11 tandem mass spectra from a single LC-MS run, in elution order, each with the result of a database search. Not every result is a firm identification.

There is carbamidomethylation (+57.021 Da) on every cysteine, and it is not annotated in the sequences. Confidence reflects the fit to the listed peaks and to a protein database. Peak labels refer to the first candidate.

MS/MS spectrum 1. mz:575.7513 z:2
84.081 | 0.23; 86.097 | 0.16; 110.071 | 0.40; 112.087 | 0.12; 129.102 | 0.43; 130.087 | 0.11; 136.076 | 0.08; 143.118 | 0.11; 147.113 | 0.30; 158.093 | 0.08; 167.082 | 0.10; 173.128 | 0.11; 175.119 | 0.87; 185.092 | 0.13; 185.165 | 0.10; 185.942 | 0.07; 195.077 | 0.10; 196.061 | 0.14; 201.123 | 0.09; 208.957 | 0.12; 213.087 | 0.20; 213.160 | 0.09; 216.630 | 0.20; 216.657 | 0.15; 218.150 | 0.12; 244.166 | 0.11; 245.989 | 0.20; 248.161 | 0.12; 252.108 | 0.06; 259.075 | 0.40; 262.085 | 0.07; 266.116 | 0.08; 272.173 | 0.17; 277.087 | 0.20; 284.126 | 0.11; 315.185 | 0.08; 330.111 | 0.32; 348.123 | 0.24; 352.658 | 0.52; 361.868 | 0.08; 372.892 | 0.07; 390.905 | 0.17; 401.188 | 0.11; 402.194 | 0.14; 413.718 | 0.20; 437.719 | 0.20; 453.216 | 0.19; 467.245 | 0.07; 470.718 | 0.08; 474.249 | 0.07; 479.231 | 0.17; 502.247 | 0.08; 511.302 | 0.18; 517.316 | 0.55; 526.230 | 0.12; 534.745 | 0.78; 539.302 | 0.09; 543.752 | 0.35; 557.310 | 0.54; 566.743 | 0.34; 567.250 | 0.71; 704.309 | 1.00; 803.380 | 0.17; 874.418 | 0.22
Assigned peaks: 110.071 = immonium H | 112.087 = immonium R-NH3 | 136.076 = immonium Y | 158.093 = y1-NH3 | 175.119 = y1 | 213.087 = b2-CH4SO | 252.108 = int. HN | 259.075 = b2-H2O | 277.087 = b2 | 284.126 = y4 2+ | 330.111 = b3-H2O | 348.123 = b3 | 352.658 = y5 2+ | 402.194 = y6 2+ | 437.719 = y7 2+ | 453.216 = y3 | 543.752 = precursor-CH4SO 2+ | 566.743 = precursor-H2O 2+ | 567.250 = y4 | 704.309 = y5 | 803.380 = y6 | 874.418 = y7
Peptide call: EM(+15.99)AVHNYDR
Estimated confidence: 99%
Share of listed intensity explained: 50%; Bonds covered: 6 of 8; Source protein: Microsomal triglyceride transfer protein large subunit (Mttp, O08601); Residues: 598-606; Neutral mass: 1149.488 Da

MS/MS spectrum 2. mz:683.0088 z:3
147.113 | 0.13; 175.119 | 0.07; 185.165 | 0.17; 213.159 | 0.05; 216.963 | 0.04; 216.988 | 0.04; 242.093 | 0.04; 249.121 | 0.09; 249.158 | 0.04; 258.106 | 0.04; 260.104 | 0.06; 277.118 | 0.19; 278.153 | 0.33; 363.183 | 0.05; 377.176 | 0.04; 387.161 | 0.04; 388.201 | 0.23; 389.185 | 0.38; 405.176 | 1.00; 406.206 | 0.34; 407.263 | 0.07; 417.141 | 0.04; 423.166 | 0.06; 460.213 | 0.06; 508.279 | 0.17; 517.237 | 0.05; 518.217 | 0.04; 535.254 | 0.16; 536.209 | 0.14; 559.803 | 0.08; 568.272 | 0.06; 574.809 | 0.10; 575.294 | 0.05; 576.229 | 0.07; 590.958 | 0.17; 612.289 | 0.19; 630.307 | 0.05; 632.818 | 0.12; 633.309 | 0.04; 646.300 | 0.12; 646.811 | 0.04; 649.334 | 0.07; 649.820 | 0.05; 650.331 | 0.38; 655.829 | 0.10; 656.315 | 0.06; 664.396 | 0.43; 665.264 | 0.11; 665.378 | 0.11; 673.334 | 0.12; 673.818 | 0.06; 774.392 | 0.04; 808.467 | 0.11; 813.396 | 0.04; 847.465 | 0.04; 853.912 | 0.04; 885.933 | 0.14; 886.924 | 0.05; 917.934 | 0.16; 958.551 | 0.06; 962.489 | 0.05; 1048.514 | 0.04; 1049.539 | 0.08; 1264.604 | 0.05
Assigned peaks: 147.113 = y1 | 185.165 = a2 | 213.159 = b2 | 363.183 = y3 | 460.213 = y4-H2O | 612.289 = y16 3+ | 630.307 = y11 2+ | 633.309 = b6-H2O | 646.300 = y6 | 774.392 = y7 | 885.933 = y16-CH4SO 2+ | 917.934 = y16 2+
Peptide call: VLPGM(+15.99)HHPIQM(+15.99)KPADSEK
Estimated confidence: 90%
Share of listed intensity explained: 16%; Bonds covered: 6 of 17; Source protein: CUGBP Elav-like family member 1 (Celf1, P28659); Residues: 84-101; Neutral mass: 2046.005 Da

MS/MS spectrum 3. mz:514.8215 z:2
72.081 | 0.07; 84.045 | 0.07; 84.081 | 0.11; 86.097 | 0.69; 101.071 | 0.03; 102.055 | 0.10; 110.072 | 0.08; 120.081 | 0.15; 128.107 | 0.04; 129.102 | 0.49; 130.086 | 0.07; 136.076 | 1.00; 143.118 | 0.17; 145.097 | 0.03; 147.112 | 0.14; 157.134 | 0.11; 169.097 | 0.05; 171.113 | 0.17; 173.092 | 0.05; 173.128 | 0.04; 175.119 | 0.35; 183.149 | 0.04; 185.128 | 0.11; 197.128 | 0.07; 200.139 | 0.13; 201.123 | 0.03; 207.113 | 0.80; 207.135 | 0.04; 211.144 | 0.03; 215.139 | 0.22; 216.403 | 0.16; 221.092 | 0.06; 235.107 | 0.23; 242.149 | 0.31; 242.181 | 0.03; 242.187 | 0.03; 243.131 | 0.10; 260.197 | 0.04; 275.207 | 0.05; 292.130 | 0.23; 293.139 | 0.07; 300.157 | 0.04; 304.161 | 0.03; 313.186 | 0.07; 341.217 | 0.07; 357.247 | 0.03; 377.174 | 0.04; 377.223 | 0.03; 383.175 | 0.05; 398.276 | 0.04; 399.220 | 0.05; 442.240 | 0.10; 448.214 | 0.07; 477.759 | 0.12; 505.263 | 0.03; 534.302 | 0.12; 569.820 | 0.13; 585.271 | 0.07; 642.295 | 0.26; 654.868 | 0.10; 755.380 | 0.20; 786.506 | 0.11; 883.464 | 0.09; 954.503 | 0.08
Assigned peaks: 72.081 = immonium V | 84.045 = immonium E-H2O | 84.081 = immonium K-NH3 | 86.097 = immonium L/I | 102.055 = immonium E | 129.102 = y1-H2O | 130.086 = y1-NH3 | 147.112 = y1 | 215.139 = a2 | 243.131 = b2 | 275.207 = y2 | 300.157 = b3 | 786.506 = y7
Peptide call: IEGLEVLKK
Estimated confidence: 95%
Share of listed intensity explained: 26%; Bonds covered: 4 of 8; Source protein: Protein phosphatase 1 regulatory subunit 7 (Ppp1r7, Q3UM45); Residues: 92-100; Neutral mass: 1027.628 Da

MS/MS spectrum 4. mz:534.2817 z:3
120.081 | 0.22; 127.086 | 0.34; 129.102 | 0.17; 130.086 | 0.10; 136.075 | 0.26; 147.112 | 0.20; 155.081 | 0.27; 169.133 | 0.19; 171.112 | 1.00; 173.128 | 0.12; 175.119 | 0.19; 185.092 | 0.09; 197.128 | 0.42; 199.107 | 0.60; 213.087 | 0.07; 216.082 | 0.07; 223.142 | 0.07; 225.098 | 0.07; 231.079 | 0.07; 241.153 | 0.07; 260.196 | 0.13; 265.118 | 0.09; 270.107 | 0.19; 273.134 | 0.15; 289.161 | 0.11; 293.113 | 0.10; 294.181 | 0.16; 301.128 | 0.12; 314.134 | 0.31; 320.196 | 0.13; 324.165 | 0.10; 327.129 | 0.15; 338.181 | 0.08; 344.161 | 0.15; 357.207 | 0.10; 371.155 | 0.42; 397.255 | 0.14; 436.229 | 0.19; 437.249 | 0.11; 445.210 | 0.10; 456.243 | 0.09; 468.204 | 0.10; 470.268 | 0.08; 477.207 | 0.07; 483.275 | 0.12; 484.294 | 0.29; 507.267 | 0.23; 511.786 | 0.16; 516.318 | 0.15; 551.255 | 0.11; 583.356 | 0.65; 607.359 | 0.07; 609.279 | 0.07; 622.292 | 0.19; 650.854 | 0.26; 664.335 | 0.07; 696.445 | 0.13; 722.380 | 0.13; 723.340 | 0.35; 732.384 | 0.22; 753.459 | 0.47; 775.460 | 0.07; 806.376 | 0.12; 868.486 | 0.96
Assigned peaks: 136.075 = immonium Y | 175.119 = y1 | 273.134 = b4 2+ | 301.128 = b2 | 357.207 = y6 2+ | 650.854 = y11 2+ | 732.384 = y12 2+
Peptide call: HYMITLEVPARDR
Estimated confidence: 90%
Share of listed intensity explained: 10%; Bonds covered: 5 of 12; Source protein: Mitochondrial chaperone BCS1 (Bcs1l, Q9CZP5); Residues: 46-58; Neutral mass: 1599.823 Da

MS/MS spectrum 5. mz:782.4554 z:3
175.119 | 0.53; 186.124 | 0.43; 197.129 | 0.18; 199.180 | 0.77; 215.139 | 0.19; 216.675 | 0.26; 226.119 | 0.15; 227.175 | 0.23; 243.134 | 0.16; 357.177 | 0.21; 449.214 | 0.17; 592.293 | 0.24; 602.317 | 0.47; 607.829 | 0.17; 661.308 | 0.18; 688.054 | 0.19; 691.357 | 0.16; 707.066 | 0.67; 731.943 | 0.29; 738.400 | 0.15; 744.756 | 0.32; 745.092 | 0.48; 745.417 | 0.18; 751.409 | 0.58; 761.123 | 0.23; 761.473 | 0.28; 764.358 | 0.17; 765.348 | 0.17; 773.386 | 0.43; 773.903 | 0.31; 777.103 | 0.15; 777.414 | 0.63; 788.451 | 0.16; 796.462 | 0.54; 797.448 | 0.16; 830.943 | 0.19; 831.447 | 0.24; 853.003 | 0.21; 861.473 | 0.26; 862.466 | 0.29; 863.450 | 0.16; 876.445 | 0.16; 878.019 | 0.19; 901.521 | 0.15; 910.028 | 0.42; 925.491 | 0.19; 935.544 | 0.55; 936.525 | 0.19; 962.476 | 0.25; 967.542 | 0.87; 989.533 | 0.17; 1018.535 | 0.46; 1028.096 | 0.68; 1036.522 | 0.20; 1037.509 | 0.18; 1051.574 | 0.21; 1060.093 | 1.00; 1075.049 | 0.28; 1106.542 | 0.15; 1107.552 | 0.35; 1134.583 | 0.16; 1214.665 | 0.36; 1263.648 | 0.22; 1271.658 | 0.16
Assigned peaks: 175.119 = y1 | 199.180 = a2 | 227.175 = b2 | 357.177 = int. NLE | 707.066 = y18 3+ | 731.943 = y12 2+ | 761.123 = precursor-CH4SO 3+ | 796.462 = y13 2+ | 853.003 = y14 2+ | 901.521 = y15-NH3 2+ | 910.028 = y15 2+ | 935.544 = y16-CH4SO 2+ | 936.525 = b9-H2O | 967.542 = y16 2+ | 1028.096 = y18-CH4SO 2+ | 1051.574 = y18-NH3 2+ | 1060.093 = y18 2+
Peptide call: IIGKDNLEALQRPM(+15.99)LLHLVR
Estimated confidence: 90%
Share of listed intensity explained: 40%; Bonds covered: 7 of 19; Source protein: Microsomal triglyceride transfer protein large subunit (Mttp, O08601); Residues: 110-129; Neutral mass: 2344.344 Da

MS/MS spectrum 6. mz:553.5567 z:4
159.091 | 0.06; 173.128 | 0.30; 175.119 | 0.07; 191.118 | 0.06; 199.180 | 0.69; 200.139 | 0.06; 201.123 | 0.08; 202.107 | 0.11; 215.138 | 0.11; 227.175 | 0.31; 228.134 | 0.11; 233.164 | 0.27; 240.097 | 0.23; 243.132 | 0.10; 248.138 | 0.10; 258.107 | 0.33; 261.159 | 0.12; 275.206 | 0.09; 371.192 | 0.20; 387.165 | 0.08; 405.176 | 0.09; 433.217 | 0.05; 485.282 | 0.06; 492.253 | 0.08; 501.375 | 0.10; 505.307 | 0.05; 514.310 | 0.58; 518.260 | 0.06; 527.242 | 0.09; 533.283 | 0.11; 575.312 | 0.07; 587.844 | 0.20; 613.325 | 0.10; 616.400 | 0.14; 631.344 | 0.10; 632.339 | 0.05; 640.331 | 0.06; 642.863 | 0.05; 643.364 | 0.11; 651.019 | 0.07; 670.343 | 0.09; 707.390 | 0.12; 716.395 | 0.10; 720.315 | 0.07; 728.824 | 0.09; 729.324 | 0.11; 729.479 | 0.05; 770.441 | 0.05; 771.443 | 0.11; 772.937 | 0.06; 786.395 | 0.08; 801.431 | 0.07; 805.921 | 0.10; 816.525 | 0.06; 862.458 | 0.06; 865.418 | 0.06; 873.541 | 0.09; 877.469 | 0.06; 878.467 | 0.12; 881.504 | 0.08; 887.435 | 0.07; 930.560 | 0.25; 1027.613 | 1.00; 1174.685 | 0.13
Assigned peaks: 175.119 = y1 | 233.164 = a2 | 261.159 = b2 | 533.283 = y4 | 575.312 = y15 3+ | 613.325 = y16 3+ | 651.019 = y17 3+ | 670.343 = y5 | 771.443 = b14 2+ | 805.921 = y14 2+ | 862.458 = y15 2+
Peptide call: FLINLGQGKETLNLHFNPR
Estimated confidence: 90%
Share of listed intensity explained: 13%; Bonds covered: 7 of 18; Source protein: Galectin-2 (Lgals2, Q9CQW5); Residues: 31-49; Neutral mass: 2210.198 Da
Probable second peptide in the scan: ILEQFPGGSIDLLKK (3+), giving 227.175 = b2 | 275.206 = y2 | 501.375 = y4 | 616.400 = y5 | 631.344 = b5 | 873.541 = y8 | 930.560 = y9 | 1027.613 = y10 | 1174.685 = y11

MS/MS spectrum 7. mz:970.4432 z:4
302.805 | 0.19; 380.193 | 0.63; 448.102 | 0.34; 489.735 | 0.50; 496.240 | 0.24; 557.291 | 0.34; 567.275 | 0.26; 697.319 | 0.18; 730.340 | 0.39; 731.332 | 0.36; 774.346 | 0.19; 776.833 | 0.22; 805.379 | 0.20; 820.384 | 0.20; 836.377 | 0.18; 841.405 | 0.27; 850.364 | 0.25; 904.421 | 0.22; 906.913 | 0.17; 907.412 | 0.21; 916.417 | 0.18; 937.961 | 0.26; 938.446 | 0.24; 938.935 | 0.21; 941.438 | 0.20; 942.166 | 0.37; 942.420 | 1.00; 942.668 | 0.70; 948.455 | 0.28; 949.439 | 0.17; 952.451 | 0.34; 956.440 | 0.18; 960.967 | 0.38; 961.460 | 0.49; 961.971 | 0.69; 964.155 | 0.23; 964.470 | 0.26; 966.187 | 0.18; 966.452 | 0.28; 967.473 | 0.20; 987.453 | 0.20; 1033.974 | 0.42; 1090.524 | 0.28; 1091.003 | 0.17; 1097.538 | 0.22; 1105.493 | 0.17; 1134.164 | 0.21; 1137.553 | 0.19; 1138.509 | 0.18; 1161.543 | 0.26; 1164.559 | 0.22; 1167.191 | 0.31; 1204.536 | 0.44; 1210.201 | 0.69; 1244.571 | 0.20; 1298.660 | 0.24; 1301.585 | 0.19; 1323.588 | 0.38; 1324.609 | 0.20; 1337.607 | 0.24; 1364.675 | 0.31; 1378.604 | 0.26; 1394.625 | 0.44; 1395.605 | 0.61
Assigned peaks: 380.193 = b3 | 489.735 = b9 2+ | 496.240 = y4 | 567.275 = y5 | 730.340 = y6 | 774.346 = y14 2+ | 776.833 = b14 2+ | 841.405 = b8 | 850.364 = b15 2+ | 904.421 = y16 2+ | 906.913 = b16 2+ | 907.412 = b16 2+ iso1 | 942.166 = y33 4+ | 942.420 = y33 4+ iso1 | 942.668 = y33 4+ iso2 | 948.455 = y8-H2O | 949.439 = y8-NH3 | 966.187 = precursor-NH3 4+ | 966.452 = y8 | 1033.974 = y18 2+ | 1090.524 = y19 2+ | 1134.164 = y30 3+ | 1167.191 = y31 3+ | 1210.201 = y32 3+ | 1301.585 = y22 2+ | 1323.588 = y12 | 1394.625 = y24 2+
Peptide call: IHEVSTSSHIDADCFICVFLSHGEGNHVYAYDAK
Estimated confidence: 99%
Share of listed intensity explained: 49%; Bonds covered: 18 of 33; Source protein: Caspase-6 (Casp6, O08738); Residues: 83-116; Neutral mass: 3877.744 Da

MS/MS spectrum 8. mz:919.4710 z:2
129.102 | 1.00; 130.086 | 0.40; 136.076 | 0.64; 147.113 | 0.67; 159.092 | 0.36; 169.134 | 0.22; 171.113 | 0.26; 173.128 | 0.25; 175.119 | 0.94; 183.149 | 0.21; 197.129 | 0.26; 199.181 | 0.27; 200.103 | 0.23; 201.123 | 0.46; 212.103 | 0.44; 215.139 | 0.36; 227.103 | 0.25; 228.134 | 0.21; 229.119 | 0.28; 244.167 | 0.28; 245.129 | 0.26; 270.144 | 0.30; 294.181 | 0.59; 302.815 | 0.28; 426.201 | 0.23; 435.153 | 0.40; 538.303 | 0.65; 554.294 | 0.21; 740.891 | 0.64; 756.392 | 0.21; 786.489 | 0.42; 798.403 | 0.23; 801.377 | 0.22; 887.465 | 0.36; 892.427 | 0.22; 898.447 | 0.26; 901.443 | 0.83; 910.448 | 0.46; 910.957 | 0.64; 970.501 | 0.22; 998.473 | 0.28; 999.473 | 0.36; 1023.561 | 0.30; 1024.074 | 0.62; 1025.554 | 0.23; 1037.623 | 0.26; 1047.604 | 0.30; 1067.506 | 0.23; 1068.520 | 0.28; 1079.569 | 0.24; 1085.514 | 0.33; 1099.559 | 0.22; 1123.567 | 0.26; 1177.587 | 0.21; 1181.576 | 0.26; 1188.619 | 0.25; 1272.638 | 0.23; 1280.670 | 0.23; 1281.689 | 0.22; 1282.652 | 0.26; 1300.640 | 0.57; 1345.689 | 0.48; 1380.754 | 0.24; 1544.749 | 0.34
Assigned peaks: 129.102 = y1-H2O | 130.086 = y1-NH3 | 147.113 = y1 | 215.139 = a2 | 294.181 = y2 | 426.201 = y7-NH3 2+ | 538.303 = y4 | 740.891 = y12 2+ | 756.392 = b6 | 798.403 = y13 2+ | 910.448 = precursor-H2O 2+ | 910.957 = precursor-NH3 2+ | 970.501 = b8 | 1099.559 = b9 | 1272.638 = a11 | 1300.640 = b11 | 1544.749 = b13
Peptide call: LEDLRETLENSPFFK
Estimated confidence: 99%
Share of listed intensity explained: 34%; Bonds covered: 8 of 14; Source protein: Inositol-trisphosphate 3-kinase C (Itpkc, Q7TS72); Residues: 594-608; Neutral mass: 1836.927 Da

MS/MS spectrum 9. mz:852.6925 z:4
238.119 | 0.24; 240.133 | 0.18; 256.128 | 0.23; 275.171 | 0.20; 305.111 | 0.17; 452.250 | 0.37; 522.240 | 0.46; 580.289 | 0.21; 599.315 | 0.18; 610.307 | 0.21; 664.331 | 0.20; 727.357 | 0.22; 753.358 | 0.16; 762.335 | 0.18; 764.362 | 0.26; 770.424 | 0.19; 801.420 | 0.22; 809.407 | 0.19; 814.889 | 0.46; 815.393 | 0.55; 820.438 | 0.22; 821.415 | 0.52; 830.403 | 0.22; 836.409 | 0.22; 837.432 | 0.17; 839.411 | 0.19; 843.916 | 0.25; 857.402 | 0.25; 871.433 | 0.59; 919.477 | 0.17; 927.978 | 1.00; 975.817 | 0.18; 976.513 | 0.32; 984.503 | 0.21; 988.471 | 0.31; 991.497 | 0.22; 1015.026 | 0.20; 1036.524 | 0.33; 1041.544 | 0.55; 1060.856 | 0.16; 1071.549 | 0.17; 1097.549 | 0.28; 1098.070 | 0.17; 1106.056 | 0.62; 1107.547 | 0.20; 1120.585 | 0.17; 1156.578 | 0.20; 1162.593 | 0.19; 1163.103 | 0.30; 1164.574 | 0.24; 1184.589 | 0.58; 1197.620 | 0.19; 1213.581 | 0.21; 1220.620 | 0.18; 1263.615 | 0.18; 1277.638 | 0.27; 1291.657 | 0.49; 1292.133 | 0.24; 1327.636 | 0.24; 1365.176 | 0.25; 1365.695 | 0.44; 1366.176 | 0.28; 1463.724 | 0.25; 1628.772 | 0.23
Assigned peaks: 238.119 = int. PSA-H2O | 256.128 = int. PSA | 452.250 = int. PSAPV | 599.315 = int. PSAPVF | 664.331 = y10 2+ | 764.362 = y12 2+ | 809.407 = b8-NH3 | 814.889 = y13 2+ | 815.393 = y13 2+ iso1 | 871.433 = y14 2+ | 919.477 = y15-NH3 2+ | 927.978 = y15 2+ | 975.817 = y25 3+ | 984.503 = y16 2+ | 1036.524 = y8 | 1041.544 = y17 2+ | 1060.856 = y28 3+ | 1097.549 = y18-NH3 2+ | 1106.056 = y18 2+ | 1162.593 = y19 2+ | 1163.103 = y19 2+ iso1 | 1164.574 = y9 | 1197.620 = b12 | 1291.657 = y22 2+ | 1327.636 = y10 | 1365.176 = y23 2+ | 1628.772 = y13
Peptide call: NLPSAPVFGNSIENILLTAEYQTSNRFHFK
Estimated confidence: 99%
Share of listed intensity explained: 50%; Bonds covered: 15 of 29; Source protein: Sucrase-isomaltase, intestinal (Mgam, A0A571BF69); Residues: 131-160; Neutral mass: 3406.741 Da

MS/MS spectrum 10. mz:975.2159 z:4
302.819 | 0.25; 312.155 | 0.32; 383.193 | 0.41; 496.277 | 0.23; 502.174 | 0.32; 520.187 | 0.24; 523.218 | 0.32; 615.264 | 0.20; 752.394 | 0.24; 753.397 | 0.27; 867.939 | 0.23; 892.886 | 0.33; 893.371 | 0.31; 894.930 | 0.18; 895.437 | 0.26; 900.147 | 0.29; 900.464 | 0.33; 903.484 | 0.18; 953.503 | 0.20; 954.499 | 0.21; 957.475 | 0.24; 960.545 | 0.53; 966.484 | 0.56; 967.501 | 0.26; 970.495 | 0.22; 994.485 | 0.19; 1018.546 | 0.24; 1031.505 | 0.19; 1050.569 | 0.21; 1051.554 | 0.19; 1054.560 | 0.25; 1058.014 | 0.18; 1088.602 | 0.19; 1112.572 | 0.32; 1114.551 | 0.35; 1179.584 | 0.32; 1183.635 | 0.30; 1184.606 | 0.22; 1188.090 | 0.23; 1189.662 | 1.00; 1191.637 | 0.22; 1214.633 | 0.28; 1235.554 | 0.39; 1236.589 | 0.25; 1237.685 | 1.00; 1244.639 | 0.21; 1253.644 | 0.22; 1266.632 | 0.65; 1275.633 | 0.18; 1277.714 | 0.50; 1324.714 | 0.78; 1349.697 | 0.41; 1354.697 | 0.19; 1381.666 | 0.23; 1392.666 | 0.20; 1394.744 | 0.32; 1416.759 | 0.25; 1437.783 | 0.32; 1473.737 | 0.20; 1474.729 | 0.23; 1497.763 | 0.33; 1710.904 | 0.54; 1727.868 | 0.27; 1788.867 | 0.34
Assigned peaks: 753.397 = y6 | 892.886 = b16 2+ | 894.930 = y15 2+ | 895.437 = y15 2+ iso1 | 953.503 = y8 | 954.499 = y8 iso1 | 1054.560 = y9 | 1266.632 = y11 | 1381.666 = y12 | 1788.867 = y15
Peptide call: NMQEPIALHEM(+15.99)DTSNGVLLPFYDPDTSIIYLCGK
Estimated confidence: 35%
Other possibilities: NM(+15.99)QEPIALHEMDTSNGVLLPFYDPDTSIIYLCGK (confidence 25%)
The peaks do not settle the modification site.
Neutral mass: 3896.834 Da

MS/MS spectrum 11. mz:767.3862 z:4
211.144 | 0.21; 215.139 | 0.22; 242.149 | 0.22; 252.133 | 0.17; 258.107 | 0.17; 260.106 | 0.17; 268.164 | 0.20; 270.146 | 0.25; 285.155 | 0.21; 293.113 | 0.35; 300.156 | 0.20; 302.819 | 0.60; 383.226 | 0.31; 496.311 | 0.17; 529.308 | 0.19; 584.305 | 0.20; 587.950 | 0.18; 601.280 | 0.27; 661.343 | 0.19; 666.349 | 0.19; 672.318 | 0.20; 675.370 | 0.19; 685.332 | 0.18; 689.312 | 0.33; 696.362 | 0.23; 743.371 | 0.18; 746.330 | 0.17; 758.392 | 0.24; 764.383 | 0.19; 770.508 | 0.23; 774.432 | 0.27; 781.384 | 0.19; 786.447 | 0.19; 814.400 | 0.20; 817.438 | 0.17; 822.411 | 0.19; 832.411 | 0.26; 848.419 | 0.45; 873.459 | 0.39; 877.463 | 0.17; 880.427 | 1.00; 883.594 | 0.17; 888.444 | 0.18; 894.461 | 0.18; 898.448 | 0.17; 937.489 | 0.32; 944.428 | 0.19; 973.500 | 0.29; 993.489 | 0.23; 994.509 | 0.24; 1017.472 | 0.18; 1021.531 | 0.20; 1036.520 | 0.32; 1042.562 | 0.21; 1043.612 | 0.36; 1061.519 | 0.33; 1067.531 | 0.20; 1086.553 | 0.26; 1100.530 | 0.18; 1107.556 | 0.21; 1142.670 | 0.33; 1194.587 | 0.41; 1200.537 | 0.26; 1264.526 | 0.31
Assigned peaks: 215.139 = b2 | 268.164 = b3-H2O | 285.155 = int. AAAA | 383.226 = int. IPAT | 496.311 = int. PATLI | 601.280 = y5 | 672.318 = y6 | 675.370 = b6 | 689.312 = y13 2+ | 743.371 = y7 | 774.432 = b7 | 814.400 = y8 | 848.419 = y17-CH4SO 2+ | 880.427 = y17 2+ | 937.489 = b8 | 1194.587 = b10 | 1200.537 = y12-CH4SO | 1264.526 = y12
Peptide call: LTAFELVYEQIPATLITDSM(+15.99)AAAAM(+15.99)AHR
Estimated confidence: 90%
Share of listed intensity explained: 34%; Bonds covered: 12 of 27; Source protein: Methylthioribose-1-phosphate isomerase (Mri1, Q9CQT1); Residues: 211-238; Neutral mass: 3065.516 Da

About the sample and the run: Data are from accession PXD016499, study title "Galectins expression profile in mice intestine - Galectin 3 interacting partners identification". Organism(s): Mus musculus. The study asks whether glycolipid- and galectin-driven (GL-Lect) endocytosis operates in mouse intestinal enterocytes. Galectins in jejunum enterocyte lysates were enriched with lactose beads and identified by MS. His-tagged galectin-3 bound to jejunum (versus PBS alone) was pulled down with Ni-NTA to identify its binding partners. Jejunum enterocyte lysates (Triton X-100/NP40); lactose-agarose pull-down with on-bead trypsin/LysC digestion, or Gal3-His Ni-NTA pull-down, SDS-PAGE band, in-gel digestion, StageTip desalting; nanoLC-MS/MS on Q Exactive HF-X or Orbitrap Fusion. Sample details: strain: C57BL/6; material: jejunum enterocytes. Enzyme: trypsin. Tandem mass spectra were obtained by HCD.